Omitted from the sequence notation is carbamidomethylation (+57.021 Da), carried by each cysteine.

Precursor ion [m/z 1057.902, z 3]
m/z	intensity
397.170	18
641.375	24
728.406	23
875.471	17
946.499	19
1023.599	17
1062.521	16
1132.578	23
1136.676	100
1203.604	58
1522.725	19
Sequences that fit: {"QAIGRGDLIVIPTDTVYGVAADAFSPAAVQR": 0.90}
Mods: none
Elemental formula: C141H227N39O44
Theoretical neutral mass: 3170.6724 Da
Ion assignments: 641.375 -> y6 | 728.406 -> y7 | 875.471 -> y8 | 946.499 -> y9 | 1023.599 -> b10 | 1132.578 -> y11 | 1136.676 -> b11 | 1203.604 -> y12

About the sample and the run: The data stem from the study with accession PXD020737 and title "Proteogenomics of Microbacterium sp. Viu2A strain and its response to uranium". The biological source of the sample is Microbacterium sp. The peptides result from digestion with trypsin. Instrument used: Q Exactive HF.